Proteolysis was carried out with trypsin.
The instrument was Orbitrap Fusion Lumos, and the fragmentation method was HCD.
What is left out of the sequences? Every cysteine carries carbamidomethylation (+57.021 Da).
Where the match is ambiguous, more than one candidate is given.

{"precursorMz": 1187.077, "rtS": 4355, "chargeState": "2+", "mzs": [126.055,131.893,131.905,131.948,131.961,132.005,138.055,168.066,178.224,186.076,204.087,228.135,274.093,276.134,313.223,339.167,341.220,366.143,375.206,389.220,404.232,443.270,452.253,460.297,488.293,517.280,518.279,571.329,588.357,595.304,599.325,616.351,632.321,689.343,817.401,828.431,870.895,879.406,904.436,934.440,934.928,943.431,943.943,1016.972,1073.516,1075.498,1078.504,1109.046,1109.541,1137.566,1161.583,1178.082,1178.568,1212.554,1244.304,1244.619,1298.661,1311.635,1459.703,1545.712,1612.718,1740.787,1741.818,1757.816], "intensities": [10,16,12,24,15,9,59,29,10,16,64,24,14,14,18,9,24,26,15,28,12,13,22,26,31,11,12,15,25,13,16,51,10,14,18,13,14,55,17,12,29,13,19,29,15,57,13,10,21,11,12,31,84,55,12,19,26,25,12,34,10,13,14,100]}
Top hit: VGALFQPDSFVHGNSGAGNNWAK
Assignment confidence: 99%
Chemical formula: C106H153N31O32 | Bonds covered: 17 of 22 | Observed mass: 2372.139 Da | Order not shown by the fragments: P7-D8, S9-F10, G13-N14, G16-A17, A22-K23
Annotation: {"y17": 1757.816, "precursor-NH3 2+": 1178.568, "y11": 1075.498, "y12": 1212.554, "y17 2+": 879.406, "b6": 616.351, "y15": 1545.712, "b5": 488.293, "precursor-H2O 2+": 1178.082, "y18-NH3 2+": 934.928, "y19 2+": 1016.972, "internal LFQ": 389.220, "b12": 1298.661, "a5": 460.297, "a6": 588.357, "y13": 1311.635, "b3": 228.135, "b4": 341.220, "y21 2+ isotope": 1109.541, "a4": 313.223, "y8": 817.401, "y9": 904.436, "b6-NH3": 599.325, "y20 2+": 1073.516, "y17-NH3 2+": 870.895, "b18": 1741.818, "internal FQ": 276.134, "y6": 689.343, "b8": 828.431, "b21 2+": 1078.504, "y18 2+": 943.431, "y17-NH3": 1740.787, "y3": 404.232, "y18-H2O 2+": 934.440, "b11": 1161.583, "y4": 518.279, "y22 2+": 1137.566, "y21 2+": 1109.046, "y5": 632.321}